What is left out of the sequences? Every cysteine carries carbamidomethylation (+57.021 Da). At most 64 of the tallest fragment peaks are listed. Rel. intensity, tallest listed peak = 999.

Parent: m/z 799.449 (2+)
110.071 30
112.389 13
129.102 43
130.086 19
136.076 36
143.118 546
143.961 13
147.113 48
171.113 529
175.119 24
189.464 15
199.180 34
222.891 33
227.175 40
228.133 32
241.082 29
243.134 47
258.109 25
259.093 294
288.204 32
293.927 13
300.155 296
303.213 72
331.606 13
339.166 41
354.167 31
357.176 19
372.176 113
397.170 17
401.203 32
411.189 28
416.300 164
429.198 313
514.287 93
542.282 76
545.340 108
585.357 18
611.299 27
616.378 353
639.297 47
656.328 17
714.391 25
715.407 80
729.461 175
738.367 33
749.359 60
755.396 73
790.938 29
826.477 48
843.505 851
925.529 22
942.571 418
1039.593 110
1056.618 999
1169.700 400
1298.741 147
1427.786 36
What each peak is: 147.113 (y1) | 303.213 (y2) | 416.300 (y3) | 545.340 (y4) | 616.378 (y5) | 729.461 (y6) | 843.505 (y7) | 942.571 (y8) | 1056.618 (y9) | 1169.700 (y10) | 585.357 (y10^2+) | 1298.741 (y11) | 1427.786 (y12) | 714.391 (y12^2+) | 171.113 (b2) | 300.155 (b3) | 429.198 (b4) | 542.282 (b5) | 656.328 (b6) | 755.396 (b7) | 129.102 (y1-18) | 130.086 (y1-17) | 826.477 (y7-17) | 1039.593 (y9-17) | 411.189 (b4-18) | 639.297 (b6-17) | 738.367 (b7-17) | 143.118 (a2) | 401.203 (a4) | 514.287 (a5) | 790.938 (parent-17^2+) | 228.133 (LN internal) | 241.082 (EE-18 internal) | 243.134 (LE internal) | 259.093 (EE internal) | 339.166 (ELN-18 internal) | 354.167 (LEE-18 internal) | 357.176 (ELN internal) | 372.176 (LEE internal)
What it could be:
- GLEELNVNIAELRK | 99%
Molecular formula: C69H120N20O23 | Monoisotopic mass: 1596.8835 Da | Matched intensity: 93% | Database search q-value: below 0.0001 | Taxon: Nitrososphaera viennensis | Residues whose order the peaks leave open: G1-L2

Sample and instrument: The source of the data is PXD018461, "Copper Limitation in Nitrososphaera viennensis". Organism: Nitrososphaera viennensis EN76. Sample conditions: strain: EN76; material: cells; treatment: copper limitation (TETA chelator); time: 13 days; extract: TRIzol protein extract. Protein cleavage by trypsin. The instrument used was Q Exactive Plus. Where isotope peaks gave a fragment's charge, it was converted to its singly charged m/z.